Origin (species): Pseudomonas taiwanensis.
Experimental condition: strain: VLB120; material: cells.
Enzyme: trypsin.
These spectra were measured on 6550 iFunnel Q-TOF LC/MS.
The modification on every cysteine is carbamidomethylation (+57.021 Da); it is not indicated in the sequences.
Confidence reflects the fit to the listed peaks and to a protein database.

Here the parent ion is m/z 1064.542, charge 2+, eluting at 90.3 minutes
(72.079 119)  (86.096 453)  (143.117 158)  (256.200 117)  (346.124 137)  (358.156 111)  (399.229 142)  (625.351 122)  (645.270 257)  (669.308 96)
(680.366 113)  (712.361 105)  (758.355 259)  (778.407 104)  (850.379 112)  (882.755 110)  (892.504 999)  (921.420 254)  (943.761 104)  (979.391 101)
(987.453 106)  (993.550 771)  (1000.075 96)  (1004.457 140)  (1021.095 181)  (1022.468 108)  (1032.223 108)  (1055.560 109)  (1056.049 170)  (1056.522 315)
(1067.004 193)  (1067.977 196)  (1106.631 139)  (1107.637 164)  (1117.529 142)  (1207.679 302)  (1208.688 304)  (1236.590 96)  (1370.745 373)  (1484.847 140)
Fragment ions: 892.504 [y8]; 993.550 [y9]; 86.096 [immonium L/I]; 1370.745 [y12]; 1208.688 [y11 iso1]; 1207.679 [y11]; 758.355 [b7]; 645.270 [b6]; 921.420 [b8]; 1107.637 [y10 iso1]; 1117.529 [b10-H2O]; 1004.457 [b9-H2O]; 1106.631 [y10]; 346.124 [int TDE]; 625.351 [y5]; 72.079 [immonium V]; 1022.468 [b9]; 1236.590 [b11]
Best candidate: ADITDELYTLTPGLFGFVR
Match confidence: highly likely
Other possibilities: none
Formula: C99H150N22O30
Cleavages seen: 7 of 18
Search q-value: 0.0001
Source protein: WG repeat-containing protein (HU747_22585, A0ABR6VDZ6)